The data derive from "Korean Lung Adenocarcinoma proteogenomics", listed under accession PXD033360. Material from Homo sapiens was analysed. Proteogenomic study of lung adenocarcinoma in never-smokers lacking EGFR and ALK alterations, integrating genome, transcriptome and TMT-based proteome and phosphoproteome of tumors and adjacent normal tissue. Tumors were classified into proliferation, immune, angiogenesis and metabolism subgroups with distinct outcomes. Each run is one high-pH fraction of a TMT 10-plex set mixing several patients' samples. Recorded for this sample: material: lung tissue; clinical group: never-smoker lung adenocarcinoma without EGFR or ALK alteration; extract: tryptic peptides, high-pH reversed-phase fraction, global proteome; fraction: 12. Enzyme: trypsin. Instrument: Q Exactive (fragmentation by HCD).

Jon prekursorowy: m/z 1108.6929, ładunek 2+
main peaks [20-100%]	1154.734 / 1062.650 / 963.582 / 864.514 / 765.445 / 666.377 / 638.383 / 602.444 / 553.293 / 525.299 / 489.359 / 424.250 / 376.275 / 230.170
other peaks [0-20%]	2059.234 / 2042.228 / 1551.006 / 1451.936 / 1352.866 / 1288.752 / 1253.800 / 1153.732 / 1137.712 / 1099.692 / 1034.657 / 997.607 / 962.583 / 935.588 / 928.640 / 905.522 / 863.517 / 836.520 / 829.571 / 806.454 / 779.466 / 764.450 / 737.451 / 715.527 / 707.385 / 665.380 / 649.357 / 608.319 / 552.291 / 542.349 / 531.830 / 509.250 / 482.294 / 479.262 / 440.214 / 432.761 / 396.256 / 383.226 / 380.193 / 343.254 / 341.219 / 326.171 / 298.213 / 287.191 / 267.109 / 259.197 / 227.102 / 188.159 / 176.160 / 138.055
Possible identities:
  [TMT6plex]-GHEIVVVVPEVNLLLK[TMT6plex]	99%
Modified residues: a TMT 6/10/11-plex tag on the N-terminus and a TMT 6/10/11-plex tag on K16
Calculated monoisotopic mass: 2215.3710 Da
Precursor error: +0.1 ppm
Explained intensity: 89%
Cleavages seen: 14 of 15
Neutral mass: 2215.371 Da
Peaks accounted for: 376.275 is y1, 489.359 is y2, 602.444 is y3, 715.527 is y4, 829.571 is y5, 928.640 is y6, 1154.734 is y8, 1253.800 is y9, 1352.866 is y10, 1451.936 is y11, 1551.006 is y12, 287.191 is b1, 424.250 is b2, 553.293 is b3, 666.377 is b4, 765.445 is b5, 864.514 is b6, 963.582 is b7, 1062.650 is b8, 531.830 is b8(2+), 1288.752 is b10, 1137.712 is y8-17, 259.197 is a1, 396.256 is a2, 525.299 is a3, 638.383 is a4, 737.451 is a5, 836.520 is a6, 935.588 is a7, 1034.657 is a8, 1099.692 is p-18(2+), 227.102 is internal PE, 267.109 is internal HE, 298.213 is internal VVV, 326.171 is internal VPE, 341.219 is internal NLL, 380.193 is internal HEI, 440.214 is internal PEVN, 479.262 is internal HEIV, 230.170 is cleaved tag